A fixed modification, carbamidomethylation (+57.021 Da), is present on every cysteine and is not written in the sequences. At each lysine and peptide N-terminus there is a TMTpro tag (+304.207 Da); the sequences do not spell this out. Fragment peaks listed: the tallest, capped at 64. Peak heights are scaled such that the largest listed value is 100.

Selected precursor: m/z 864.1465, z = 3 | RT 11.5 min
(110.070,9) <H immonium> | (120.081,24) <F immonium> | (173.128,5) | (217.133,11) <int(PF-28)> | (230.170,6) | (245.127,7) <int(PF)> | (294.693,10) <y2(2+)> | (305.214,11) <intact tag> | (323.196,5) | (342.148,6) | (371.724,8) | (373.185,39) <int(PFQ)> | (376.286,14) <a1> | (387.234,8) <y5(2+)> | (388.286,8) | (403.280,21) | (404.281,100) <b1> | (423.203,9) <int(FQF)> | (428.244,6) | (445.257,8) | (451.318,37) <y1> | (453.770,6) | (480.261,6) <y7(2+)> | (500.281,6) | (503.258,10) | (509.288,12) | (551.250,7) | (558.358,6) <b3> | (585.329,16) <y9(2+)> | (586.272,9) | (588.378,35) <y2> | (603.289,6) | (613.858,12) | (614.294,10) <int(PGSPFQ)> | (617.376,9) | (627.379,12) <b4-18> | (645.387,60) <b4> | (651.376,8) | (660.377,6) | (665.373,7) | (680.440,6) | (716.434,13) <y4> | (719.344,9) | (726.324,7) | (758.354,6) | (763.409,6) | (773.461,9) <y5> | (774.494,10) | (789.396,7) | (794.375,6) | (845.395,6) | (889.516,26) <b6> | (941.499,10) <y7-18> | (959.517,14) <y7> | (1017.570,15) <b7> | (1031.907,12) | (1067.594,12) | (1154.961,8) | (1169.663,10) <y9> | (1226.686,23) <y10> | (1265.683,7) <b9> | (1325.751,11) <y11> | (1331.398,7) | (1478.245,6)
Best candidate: VPGSPFQFTVGPLGEGGAHK 0.99
Modifications: only the fixed ones; Theoretical neutral mass: 2589.4201 Da; Share of listed intensity explained: 67%; Specificity: one end was not made by the enzyme

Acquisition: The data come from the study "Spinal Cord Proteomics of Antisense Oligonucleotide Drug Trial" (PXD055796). Species of origin: Homo sapiens. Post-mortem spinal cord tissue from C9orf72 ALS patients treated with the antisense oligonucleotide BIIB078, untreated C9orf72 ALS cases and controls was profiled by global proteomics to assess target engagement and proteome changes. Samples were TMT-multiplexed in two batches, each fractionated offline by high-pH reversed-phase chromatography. Sample conditions: run type: fraction series; material: spinal cord tissue; extract: high-pH reversed-phase peptide fraction; fraction: 28. The protease here was trypsin. The spectra come from Orbitrap Astral, and fragmentation was by HCD.